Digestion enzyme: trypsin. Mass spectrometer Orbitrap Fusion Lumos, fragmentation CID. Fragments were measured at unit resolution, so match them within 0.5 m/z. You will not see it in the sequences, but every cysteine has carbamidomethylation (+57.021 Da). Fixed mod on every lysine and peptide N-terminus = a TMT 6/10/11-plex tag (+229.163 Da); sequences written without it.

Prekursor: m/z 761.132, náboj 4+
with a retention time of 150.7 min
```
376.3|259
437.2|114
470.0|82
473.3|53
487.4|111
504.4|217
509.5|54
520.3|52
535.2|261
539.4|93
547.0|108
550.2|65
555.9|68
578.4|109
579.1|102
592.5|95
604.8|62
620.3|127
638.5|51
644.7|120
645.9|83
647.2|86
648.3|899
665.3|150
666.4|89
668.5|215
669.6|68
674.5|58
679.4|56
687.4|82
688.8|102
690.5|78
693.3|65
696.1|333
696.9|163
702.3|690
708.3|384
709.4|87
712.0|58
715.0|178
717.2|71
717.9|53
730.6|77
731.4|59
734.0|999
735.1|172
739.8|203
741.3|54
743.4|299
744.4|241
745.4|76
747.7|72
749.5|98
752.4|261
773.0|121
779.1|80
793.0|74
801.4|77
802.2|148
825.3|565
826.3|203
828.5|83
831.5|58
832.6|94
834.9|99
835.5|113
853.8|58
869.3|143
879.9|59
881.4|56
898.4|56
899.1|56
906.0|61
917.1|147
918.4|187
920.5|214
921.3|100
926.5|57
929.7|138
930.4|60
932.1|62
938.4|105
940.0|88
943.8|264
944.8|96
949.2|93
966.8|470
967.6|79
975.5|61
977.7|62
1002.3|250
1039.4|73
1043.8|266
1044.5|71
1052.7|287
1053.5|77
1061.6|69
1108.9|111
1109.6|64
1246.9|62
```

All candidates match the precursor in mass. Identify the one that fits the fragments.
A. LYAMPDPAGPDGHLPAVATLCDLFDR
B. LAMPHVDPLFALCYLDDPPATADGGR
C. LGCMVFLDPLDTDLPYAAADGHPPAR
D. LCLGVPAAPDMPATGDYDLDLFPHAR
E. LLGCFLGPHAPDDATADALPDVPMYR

Chosen: A (LYAMPDPAGPDGHLPAVATLCDLFDR).

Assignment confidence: confident
Fragment matches:
437.2 y3+
550.2 y4+
665.3 y5+
825.3 y6+
938.4 y7+
470.0 y7++
1039.4 y8+
949.2 y17++
977.7 y18++
1061.6 y20++
920.5 b6+
881.4 b15++
917.1 b16++
966.8 b17++
1002.3 b18++
1108.9 b20++
648.3 y5-NH3+
690.5 b4-H2O+
1043.8 b19-H2O++
708.3 b4+ or y20+++
1052.7 b19++ or y20-H2O++
826.3 y6+ isotope
921.3 b6+ isotope